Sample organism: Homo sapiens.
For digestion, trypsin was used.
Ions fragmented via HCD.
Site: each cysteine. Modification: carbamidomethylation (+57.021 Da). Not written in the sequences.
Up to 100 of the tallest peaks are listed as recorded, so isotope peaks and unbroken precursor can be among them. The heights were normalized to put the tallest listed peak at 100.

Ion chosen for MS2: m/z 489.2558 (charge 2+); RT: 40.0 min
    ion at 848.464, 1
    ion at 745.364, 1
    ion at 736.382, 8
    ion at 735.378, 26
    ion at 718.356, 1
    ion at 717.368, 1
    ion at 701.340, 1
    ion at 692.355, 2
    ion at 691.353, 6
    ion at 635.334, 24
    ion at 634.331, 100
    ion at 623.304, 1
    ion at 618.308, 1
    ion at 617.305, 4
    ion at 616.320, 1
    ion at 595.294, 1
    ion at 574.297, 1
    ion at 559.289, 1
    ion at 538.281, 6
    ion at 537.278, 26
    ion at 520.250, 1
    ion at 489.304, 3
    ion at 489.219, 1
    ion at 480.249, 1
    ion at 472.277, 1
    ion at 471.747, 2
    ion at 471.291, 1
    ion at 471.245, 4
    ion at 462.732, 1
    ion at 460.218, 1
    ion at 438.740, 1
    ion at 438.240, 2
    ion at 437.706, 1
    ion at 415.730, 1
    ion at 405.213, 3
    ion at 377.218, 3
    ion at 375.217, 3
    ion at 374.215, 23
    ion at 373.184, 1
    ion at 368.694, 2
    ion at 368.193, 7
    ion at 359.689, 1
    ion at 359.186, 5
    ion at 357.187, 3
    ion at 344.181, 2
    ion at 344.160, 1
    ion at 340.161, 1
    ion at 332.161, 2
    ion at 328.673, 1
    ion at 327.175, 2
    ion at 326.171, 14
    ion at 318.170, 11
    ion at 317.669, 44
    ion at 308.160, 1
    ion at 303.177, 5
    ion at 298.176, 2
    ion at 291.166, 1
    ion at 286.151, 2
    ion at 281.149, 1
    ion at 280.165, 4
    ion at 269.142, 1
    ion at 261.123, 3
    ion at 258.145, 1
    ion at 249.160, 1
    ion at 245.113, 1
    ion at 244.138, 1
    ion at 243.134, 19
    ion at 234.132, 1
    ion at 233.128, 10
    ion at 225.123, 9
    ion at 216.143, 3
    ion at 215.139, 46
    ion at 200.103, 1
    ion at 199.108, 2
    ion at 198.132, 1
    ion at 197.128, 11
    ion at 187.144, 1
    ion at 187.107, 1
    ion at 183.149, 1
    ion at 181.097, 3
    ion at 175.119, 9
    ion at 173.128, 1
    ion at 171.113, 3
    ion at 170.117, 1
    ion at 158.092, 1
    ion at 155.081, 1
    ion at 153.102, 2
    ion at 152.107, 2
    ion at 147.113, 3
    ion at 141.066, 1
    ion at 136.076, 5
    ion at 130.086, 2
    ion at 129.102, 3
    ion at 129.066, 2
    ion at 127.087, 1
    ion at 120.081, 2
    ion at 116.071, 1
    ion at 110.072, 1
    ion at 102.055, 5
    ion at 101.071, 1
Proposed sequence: Q[Deamidated]LTPYAQR - near certain
PTMs: deamidation on Q1; Calculated mass: 976.4978 Da; Precursor mass error: -0.8 ppm; Explained intensity: 85%; Bonds covered: 7 of 7; From protein: Apolipoprotein A-IV (APOA4, P06727); Position in protein: 156-163; Species: Homo sapiens; Precursor neutral mass: 976.497 Da; Residues the ladder does not order: none
Marked peaks: Imm-Q (101.071) | a1+ (102.055) | Imm-Y (136.076) | y1-NH3+ (158.092) | TP-CO internal (171.113) | y1+ (175.119) | TP-H2O internal (181.097) | TP internal (199.108) | AQ internal (200.103) | a2+ (215.139) | a2+ isotope (216.143) | b2-H2O+ (225.123) | PY-CO internal (233.128) | PY-CO internal isotope (234.132) | b2+ (243.134) | b2+ isotope (244.138) | PY internal (261.123) | y4++ (269.142) | y2-NH3+ (286.151) | y2+ (303.177) | y5++ (317.669) | y5++ isotope (318.170) | b3-H2O+ (326.171) | b3-H2O+ isotope (327.175) | PYA internal (332.161) | b3+ (344.181) | y3-NH3+ (357.187) | y6-H2O++ (359.186) | y6-H2O++ isotope (359.689) | y6++ (368.193) | y6++ isotope (368.694) | y3+ (374.215) | y3+ isotope (375.217) | y7-H2O++ (415.730) | PYAQ internal (460.218) | precursor-H2O++ (480.249) | y4-NH3+ (520.250) | y4+ (537.278) | y4+ isotope (538.281) | y5-NH3+ (617.305) | y5-NH3+ isotope (618.308) | y5+ (634.331) | y5+ isotope (635.334) | y6-H2O+ (717.368) | y6-NH3+ (718.356) | y6+ (735.378) | y6+ isotope (736.382) | y7+ (848.464)